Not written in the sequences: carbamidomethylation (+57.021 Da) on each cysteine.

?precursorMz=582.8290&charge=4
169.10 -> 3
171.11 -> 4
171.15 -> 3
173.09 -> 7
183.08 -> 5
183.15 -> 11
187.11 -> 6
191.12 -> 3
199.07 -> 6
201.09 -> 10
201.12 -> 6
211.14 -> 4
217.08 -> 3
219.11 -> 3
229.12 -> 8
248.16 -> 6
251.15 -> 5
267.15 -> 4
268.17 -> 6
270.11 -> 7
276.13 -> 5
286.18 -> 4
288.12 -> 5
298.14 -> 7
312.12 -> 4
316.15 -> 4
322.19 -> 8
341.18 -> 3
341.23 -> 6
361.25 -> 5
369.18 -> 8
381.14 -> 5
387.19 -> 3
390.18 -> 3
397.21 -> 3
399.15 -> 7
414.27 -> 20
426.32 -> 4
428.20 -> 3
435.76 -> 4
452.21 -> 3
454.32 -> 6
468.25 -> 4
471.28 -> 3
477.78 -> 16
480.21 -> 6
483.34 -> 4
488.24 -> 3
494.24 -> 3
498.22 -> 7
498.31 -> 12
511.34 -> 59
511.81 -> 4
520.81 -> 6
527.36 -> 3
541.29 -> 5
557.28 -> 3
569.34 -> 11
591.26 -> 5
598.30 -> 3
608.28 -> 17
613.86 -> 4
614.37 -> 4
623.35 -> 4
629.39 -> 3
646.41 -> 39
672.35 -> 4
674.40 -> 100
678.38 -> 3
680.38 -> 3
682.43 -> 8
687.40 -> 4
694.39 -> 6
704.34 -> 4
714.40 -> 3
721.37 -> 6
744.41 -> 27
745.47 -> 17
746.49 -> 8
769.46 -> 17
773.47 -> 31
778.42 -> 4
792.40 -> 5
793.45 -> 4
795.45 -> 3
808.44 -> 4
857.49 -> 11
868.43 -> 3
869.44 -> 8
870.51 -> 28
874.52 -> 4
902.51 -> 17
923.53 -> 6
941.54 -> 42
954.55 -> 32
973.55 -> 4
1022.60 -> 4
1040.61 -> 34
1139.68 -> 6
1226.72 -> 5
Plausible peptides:
- RLAIGYVEAESVVATSLAHLTK (confidence 99%)
PTMs: none
Error: +0.9 ppm
Matched intensity: 67%
Cleavages seen: 18 of 21
Residues the ladder does not order: R1-A3, T21-K22
Fragment annotation:
248.16	y2
361.25	y3
498.31	y4
569.34	y5
682.43	y6
769.46	y7
870.51	y8
435.76	y8(2+)
941.54	y9
471.28	y9(2+)
1040.61	y10
520.81	y10(2+)
1139.68	y11
1226.72	y12
613.86	y12(2+)
678.38	y13(2+)
778.42	y15(2+)
341.23	b3
454.32	b4
511.34	b5
674.40	b6
773.47	b7
902.51	b8
973.55	b9
694.39	b13(2+)
923.53	y9-H2O
1022.60	y10-H2O
511.81	y10-H2O(2+)
426.32	a4
483.34	a5
646.41	a6
745.47	a7
874.52	a8
169.10	int(SV-H2O)
171.11	int(IG)
173.09	int(AT)
183.08	int(EA-H2O)
187.11	int(SV)
199.07	int(ES-H2O)
201.09	int(EA)
201.12	int(SL)
217.08	int(ES)
229.12	int(VE)
251.15	int(HL)
268.17	int(SVV-H2O)
270.11	int(AES-H2O)
286.18	int(SVV)
288.12	int(AES)
298.14	int(ESV-H2O)
316.15	int(ESV)
322.19	int(LAH)
387.19	int(AESV)
614.37	y12(2+)+i
Further peaks fit a co-eluting peptide: FAFQNLAPLGCLPAVK, charge 3, m/z 582.65; its peaks: b2 219.11, y4 414.27, b4 494.24, y5 527.36, b5 608.28, b6 721.37, y7 744.41, b7 792.40, y8 857.49, y9 954.55

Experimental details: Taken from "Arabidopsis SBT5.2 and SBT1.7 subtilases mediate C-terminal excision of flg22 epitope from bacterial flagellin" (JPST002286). Conditions of this sample: organism: Arabidopsis thaliana; strain: Columbia; material: submerged culture medium; genotype: wild type; medium: B5 liquid medium with 1% sucrose; extract: Lys-C/trypsin digest. For digestion, trypsin was used. The mass spectrometer used was Q Exactive, with HCD as the fragmentation method.